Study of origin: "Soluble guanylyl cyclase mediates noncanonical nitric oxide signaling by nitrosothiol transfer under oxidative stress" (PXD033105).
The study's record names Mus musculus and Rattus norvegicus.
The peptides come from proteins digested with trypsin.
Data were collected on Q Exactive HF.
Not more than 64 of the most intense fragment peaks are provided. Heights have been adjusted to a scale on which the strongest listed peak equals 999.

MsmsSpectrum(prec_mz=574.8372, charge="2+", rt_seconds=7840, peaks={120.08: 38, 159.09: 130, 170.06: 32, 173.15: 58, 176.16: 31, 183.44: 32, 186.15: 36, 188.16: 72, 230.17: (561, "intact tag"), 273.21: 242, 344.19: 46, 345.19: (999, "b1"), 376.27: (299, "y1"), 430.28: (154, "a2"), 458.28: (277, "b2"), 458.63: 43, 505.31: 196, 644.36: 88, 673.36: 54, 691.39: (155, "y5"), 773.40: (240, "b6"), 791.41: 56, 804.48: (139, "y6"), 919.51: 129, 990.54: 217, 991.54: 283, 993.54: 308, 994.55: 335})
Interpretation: [+229.1629]-DLGGNSK[+229.1629]
Match confidence: 80%
Lower-ranked matches: none
Precursor neutral mass: 1147.660 Da